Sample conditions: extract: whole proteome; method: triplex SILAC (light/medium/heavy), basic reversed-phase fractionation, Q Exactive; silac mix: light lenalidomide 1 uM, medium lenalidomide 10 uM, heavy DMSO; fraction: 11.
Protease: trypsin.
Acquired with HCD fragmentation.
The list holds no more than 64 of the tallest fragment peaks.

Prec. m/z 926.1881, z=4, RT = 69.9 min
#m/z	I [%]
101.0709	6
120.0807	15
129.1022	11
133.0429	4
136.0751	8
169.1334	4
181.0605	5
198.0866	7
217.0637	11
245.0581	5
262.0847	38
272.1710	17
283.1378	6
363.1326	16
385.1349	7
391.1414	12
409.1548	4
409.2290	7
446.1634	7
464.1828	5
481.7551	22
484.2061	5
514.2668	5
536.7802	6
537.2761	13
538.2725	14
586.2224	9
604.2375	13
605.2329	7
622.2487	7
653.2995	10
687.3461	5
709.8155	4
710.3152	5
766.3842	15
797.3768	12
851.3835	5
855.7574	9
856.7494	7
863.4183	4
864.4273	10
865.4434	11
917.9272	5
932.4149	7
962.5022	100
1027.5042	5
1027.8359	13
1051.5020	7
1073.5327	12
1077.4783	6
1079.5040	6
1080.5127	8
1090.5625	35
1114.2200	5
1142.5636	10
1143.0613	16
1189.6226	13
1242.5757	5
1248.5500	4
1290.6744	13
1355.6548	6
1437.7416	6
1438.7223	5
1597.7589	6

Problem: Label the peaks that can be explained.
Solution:
962.5022,y(8)
262.0847,b(2)
1090.5625,y(9)
481.7551,y(8)++
272.1710,y(2)
363.1326,b(3)
1143.0613,y(19)++ 13C
766.3842,y(6)
120.0807,immonium F
538.2725,y(4)
1189.6226,y(10)
1027.8359,y(27)+++ 13C
604.2375,b(6)-H2O
1290.6744,y(11)
537.2761,y(9)-NH3++
1073.5327,y(9)-NH3
391.1414,internal-C(cam)FT-H2O
865.4434,y(7)
1142.5636,y(19)++
653.2995,y(5)
136.0751,immonium Y
446.1634,b(4)-H2O
409.2290,y(3)
385.1349,internal-PGDD
622.2487,b(6)
198.0866,b(2)-CH4SO
932.4149,b(18)++
101.0709,immonium Q
536.7802,y(9)-H2O++
283.1378,internal-NAP
1597.7589,y(13)
1437.7416,y(12)
245.0581,b(2)-NH3
464.1828,b(4)
1027.5042,y(27)+++
484.2061,internal-PGDDV
710.3152,b(14)++ 13C
687.3461,internal-PGQYIQ
709.8155,b(14)++
1248.5500,b(23)-NH3++
863.4183,y(14)++
133.0429,immonium C(cam)
409.1548,internal-C(cam)FT

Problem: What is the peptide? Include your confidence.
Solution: M(ox)NTTSAPGDDVKNAPGQYIQC(cam)FTVQPVLDEHPR
Reliability: 99%
Alternatives: none close

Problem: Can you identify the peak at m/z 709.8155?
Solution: The peak at m/z 709.8155 is b(14)++: the first 14 residues (MNTTSAPGDDVKNA), charge 2+.

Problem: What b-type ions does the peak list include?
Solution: b2, b3, b4, b6, b14 and b18.